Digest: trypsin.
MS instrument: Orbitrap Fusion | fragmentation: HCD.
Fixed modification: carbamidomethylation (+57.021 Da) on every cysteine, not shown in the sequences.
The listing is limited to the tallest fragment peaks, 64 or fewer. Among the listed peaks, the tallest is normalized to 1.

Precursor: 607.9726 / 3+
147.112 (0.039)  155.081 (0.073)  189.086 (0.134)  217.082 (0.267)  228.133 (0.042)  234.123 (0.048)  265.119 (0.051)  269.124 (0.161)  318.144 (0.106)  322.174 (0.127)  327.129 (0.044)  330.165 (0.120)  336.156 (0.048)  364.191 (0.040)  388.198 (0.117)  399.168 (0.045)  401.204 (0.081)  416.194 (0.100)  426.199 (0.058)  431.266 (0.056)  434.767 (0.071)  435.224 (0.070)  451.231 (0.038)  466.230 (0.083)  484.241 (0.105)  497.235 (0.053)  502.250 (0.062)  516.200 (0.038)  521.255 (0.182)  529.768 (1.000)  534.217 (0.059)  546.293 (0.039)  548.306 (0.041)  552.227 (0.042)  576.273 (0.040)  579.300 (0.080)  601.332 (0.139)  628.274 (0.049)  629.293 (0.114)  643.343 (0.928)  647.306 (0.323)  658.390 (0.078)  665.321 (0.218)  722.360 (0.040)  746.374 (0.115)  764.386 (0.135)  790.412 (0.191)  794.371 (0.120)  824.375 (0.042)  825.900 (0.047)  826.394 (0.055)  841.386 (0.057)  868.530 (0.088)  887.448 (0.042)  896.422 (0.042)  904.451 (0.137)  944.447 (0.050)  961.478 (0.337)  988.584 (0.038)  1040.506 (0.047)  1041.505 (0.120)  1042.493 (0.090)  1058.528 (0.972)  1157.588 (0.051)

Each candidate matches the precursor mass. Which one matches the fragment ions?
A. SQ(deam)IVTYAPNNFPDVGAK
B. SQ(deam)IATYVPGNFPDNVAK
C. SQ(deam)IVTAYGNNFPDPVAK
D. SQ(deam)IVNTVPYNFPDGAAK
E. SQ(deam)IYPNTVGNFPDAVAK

Answer: B (SQ(deam)IATYVPGNFPDNVAK). Matched b and y ions by option: 7 for A, 18 for B, 7 for C, 3 for D and 5 for E.

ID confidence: confident, 98%
Peak labels:
147.112  y1
155.081  int. PG
189.086  a2
217.082  b2
265.119  int. TY
269.124  int. PGN
318.144  int. ATY-H2O
322.174  y6++
327.129  int. PDN
330.165  b3
336.156  int. ATY
401.204  b4
416.194  int. PGNF
426.199  int. PDNV
431.266  y4
435.224  int. ATYV
484.241  b5-H2O
497.235  int. PDNVA
502.250  b5
521.255  y10-NH3++
529.768  y10++
546.293  y5
579.300  y11++
628.274  int. PGNFPD
643.343  y6
647.306  b6-H2O
665.321  b6
746.374  b7-H2O
764.386  b7
790.412  y7
904.451  y8
944.447  y9-NH3
961.478  y9
1040.506  y10-H2O
1041.505  y10-NH3
1058.528  y10
1157.588  y11